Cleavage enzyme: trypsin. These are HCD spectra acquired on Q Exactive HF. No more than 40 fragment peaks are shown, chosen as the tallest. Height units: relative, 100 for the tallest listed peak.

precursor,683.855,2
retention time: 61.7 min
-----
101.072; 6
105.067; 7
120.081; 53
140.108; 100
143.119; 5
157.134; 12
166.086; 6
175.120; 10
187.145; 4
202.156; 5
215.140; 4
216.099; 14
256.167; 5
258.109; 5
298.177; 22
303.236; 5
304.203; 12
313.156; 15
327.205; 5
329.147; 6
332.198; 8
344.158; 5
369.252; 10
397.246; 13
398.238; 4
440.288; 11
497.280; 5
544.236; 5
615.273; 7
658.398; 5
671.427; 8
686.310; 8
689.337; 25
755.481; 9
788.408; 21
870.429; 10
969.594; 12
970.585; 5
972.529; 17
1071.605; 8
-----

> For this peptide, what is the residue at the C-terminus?
Phenylalanine (F)

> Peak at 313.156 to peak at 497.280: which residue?
Gap: 184.124 | Match: lysine (K) with propionylation | Residue mass: 184.121

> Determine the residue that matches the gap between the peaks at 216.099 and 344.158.
The peaks are 128.059 apart, matching glutamine (Q) with residue mass 128.059.

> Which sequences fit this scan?
SQQEAAAK(prop)K(prop)FF
Estimated confidence: highly likely
Could also be: -

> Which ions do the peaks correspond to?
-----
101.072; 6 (imm(Q))
105.067; 7 (?)
120.081; 53 (imm(F))
140.108; 100 (?)
143.119; 5 (?)
157.134; 12 (?)
166.086; 6 (y1)
175.120; 10 (?)
187.145; 4 (?)
202.156; 5 (?)
215.140; 4 (?)
216.099; 14 (b2)
256.167; 5 (?)
258.109; 5 (?)
298.177; 22 (?)
303.236; 5 (?)
304.203; 12 (?)
313.156; 15 (y2)
327.205; 5 (internal-AAK(prop))
329.147; 6 (internal-QEA)
332.198; 8 (?)
344.158; 5 (b3)
369.252; 10 (?)
397.246; 13 (?)
398.238; 4 (internal-AAAK(prop))
440.288; 11 (internal-AK(prop)K(prop))
497.280; 5 (y3)
544.236; 5 (b5)
615.273; 7 (b6)
658.398; 5 (?)
671.427; 8 (?)
686.310; 8 (b7)
689.337; 25 (?)
755.481; 9 (?)
788.408; 21 (?)
870.429; 10 (b8)
969.594; 12 (?)
970.585; 5 (?)
972.529; 17 (?)
1071.605; 8 (?)
-----

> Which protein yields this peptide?
Protein ERGIC-53 (LMAN1, P49257), residues 500 to 510.

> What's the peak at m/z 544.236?
For m/z 544.236, the assignment is b5: the first 5 residues (SQQEA), charge 1+.

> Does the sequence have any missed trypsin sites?
None.